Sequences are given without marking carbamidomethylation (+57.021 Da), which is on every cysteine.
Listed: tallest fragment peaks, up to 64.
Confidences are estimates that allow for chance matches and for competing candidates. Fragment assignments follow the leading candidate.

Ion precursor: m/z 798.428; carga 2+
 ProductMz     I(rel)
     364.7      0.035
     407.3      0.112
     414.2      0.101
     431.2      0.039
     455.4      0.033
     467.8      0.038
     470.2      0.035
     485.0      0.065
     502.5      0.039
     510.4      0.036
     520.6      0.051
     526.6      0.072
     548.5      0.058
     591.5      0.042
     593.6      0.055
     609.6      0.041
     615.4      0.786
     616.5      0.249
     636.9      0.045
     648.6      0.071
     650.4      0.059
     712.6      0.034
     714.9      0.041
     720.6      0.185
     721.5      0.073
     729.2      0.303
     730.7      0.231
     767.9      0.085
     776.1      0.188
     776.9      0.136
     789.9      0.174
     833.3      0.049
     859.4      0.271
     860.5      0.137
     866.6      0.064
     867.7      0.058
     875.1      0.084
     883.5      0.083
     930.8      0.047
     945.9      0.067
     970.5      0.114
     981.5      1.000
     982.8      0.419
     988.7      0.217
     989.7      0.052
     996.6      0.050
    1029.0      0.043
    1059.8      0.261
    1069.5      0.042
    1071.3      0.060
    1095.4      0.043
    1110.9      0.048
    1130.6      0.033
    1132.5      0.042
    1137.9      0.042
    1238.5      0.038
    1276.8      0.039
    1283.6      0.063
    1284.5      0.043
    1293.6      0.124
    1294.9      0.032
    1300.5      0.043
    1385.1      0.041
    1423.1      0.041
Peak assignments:
mz,ion
431.2,y3 +QQR
502.5,y4 +A
615.4,y5 +L
730.7,y6 +D
859.4,y7 +E
988.7,y8 +E
1059.8,y9 +A
729.2,y12^2 +RQL
866.6,b7
981.5,b8 +D
1293.6,b11 +LAQ
414.2,y3-NH3
970.5,y8-H2O
1283.6,y11-NH3
407.3,b3-NH3
591.5,b5-NH3
1276.8,b11-NH3
616.5,y5 13C
860.5,y7 13C
989.7,y8 13C
1284.5,y11-NH3 13C
Proposed peptides:
* [Delta:H(2)C(2)]-LRQLAEEDLAQQR (probable, 90%)
Theoretical neutral mass: 1594.8427 Da | Backbone bonds with an ion: 9 of 12 | Source protein: Plectin (PLEC, Q15149) | Protein's organism: Homo sapiens | Observed mass: 1594.841 Da | Residues the ladder does not order: R2-L4, Q12-R13

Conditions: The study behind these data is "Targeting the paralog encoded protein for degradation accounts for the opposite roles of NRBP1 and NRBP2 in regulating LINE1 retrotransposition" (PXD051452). This one is from Homo sapiens. Experimental condition: strain: MCF-7; material: cells; extract: immunoprecipitate, in-gel trypsin digest. Enzyme used for proteolysis: trypsin. Fragment tolerance: 0.5 m/z.